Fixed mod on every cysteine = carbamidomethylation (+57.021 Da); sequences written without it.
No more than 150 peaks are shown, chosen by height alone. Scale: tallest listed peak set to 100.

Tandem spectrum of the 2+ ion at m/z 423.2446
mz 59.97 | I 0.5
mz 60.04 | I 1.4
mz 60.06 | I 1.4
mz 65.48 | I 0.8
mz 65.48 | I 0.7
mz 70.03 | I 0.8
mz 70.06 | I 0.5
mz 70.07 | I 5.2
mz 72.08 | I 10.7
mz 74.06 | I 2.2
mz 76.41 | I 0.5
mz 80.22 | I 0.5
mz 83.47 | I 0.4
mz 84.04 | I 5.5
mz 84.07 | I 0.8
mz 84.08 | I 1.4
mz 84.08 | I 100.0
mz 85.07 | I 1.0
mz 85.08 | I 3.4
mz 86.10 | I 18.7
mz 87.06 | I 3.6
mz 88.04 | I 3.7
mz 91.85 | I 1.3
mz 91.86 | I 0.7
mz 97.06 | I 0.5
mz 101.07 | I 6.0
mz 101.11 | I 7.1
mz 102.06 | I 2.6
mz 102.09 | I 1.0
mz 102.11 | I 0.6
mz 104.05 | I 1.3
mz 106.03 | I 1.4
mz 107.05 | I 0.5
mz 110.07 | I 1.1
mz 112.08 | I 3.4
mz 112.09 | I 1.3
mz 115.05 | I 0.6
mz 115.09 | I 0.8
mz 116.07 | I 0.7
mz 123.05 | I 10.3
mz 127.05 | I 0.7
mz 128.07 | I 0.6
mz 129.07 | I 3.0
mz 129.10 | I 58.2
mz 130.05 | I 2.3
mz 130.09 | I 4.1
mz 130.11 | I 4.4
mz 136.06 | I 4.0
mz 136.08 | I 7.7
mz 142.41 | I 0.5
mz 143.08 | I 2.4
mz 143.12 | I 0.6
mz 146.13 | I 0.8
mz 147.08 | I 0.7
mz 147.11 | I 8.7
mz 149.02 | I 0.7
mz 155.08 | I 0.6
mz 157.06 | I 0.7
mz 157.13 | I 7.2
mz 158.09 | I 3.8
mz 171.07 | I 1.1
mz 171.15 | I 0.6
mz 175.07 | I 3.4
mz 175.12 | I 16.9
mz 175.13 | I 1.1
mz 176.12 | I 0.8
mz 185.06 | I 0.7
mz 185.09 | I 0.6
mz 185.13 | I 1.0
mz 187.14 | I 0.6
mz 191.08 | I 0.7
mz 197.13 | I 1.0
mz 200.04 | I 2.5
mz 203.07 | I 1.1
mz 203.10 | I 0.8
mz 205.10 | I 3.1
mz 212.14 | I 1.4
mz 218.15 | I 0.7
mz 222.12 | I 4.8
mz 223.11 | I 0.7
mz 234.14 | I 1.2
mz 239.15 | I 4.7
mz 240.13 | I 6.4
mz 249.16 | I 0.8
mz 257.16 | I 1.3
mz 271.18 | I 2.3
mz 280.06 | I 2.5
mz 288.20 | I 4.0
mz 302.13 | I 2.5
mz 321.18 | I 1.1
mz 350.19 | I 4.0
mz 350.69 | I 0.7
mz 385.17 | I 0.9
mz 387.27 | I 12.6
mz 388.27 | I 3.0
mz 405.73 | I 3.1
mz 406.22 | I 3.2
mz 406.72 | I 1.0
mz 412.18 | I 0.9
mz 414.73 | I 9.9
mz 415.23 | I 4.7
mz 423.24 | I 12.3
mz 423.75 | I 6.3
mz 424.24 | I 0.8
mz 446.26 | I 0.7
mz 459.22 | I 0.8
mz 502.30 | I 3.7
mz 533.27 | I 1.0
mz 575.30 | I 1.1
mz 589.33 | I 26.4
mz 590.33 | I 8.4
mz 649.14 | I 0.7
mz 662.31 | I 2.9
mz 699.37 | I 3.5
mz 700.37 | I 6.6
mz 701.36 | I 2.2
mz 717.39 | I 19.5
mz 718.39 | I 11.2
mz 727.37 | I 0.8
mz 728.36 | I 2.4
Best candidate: KQSDVLR 99%
Chemical formula: C35H64N12O12
Error: -2.4 ppm
Bond coverage: 6 of 6
Measured neutral mass: 844.475 Da
Residues whose order the peaks leave open: none
Fragment assignments: 60.04 (Imm-S) | 72.08 (Imm-V) | 84.04 (Imm-Q-17) | 84.08 (Imm-K-17) | 85.08 (Imm-K-17 iso1) | 86.10 (Imm-L/I) | 88.04 (Imm-D) | 101.07 (Imm-Q) | 101.11 (a1) | 102.11 (a1 iso1) | 112.09 (Imm-R-17) | 158.09 (y1-17) | 175.12 (y1) | 176.12 (y1 iso1) | 239.15 (b2-18) | 240.13 (b2-17) | 257.16 (b2) | 271.18 (y2-17) | 288.20 (y2) | 302.13 (internal SDV) | 350.19 (y6-18^2) | 350.69 (y6-18^2 iso1) | 387.27 (y3) | 388.27 (y3 iso1) | 414.73 (prec-17^2) | 415.23 (prec-17^2 iso1) | 423.24 (prec^2) | 423.75 (prec^2 iso1) | 424.24 (prec^2 iso2) | 459.22 (b4) | 502.30 (y4) | 589.33 (y5) | 590.33 (y5 iso1) | 699.37 (y6-18) | 700.37 (y6-17) | 717.39 (y6) | 718.39 (y6 iso1)

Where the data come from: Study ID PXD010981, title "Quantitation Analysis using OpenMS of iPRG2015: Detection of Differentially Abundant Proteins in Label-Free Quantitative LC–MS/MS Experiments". Organism(s): Saccharomyces cerevisiae. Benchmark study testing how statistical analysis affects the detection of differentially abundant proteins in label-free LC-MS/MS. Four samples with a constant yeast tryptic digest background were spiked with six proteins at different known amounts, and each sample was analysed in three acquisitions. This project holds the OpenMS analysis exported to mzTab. Yeast tryptic digest (200 ng) spiked with six protein digests; reduced, iodoacetamide-alkylated, trypsin digested; 110 min C18 nanoLC gradient on Easy-nLC 1000; Q Exactive DDA top-10 HCD, profile mode. Sample conditions: strain: S288c (ATCC 204508); material: tryptic digest of whole cells with spiked-in protein digests; spike-in mixture: sample 1. Peptides were generated by digestion with trypsin. These are HCD spectra acquired on Q Exactive.